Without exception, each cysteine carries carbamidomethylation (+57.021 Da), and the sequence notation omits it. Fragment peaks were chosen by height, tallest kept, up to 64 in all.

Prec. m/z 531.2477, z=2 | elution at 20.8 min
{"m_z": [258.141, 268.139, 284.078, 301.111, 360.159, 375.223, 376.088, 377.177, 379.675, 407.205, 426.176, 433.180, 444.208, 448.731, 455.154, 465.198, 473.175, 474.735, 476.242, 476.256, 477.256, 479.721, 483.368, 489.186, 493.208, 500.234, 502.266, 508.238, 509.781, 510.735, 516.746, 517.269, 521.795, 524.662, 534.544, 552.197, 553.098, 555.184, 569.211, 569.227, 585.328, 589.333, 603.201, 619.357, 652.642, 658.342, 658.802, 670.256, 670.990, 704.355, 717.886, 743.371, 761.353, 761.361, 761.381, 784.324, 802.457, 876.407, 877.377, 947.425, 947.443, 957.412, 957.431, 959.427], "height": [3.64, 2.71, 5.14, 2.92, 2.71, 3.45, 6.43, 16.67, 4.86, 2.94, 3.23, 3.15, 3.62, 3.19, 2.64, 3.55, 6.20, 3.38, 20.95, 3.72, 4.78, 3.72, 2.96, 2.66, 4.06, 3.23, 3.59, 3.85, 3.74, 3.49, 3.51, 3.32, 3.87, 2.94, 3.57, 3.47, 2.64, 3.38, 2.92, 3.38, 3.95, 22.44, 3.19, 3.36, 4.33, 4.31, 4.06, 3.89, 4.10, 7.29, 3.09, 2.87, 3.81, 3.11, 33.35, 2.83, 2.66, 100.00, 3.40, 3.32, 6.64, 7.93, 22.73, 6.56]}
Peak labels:
| m/z | ion |
|---|---|
| 876.41 | y8 |
| 761.38 | y7 |
| 589.33 | y5 |
| 476.24 | y4 |
| 377.18 | y3 |
| 704.36 | y6 |
| 947.44 | y9 |
| 569.23 | b6-NH3 |
| 301.11 | b3 |
| 743.37 | y7-H2O |
| 455.15 | b5-H2O |
Sequences that fit:
#1 NADGDIVSDR (almost certain, 99%)
Chemical formula: C41H68N14O19 | Monoisotopic mass: 1060.4785 Da | Precursor error: +2.2 ppm | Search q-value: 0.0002 | Protein: dolichyl-phosphooligosaccharide-protein glycotransferase (NEF87_003538, A0ABY6HV96) | Organism: Candidatus Lokiarchaeum | Measured neutral mass: 1060.481 Da | Order not fixed by the main ion series: S8-R10

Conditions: Sample from Candidatus Lokiarchaeum ossiferum. The sample: material: formaldehyde-crosslinked cell lysate; treatment: anti-Lokiactin antibody pull-down; extract: immunoprecipitation, on-bead digest. Proteins were subjected to digestion with trypsin. Which instrument? timsTOF HT.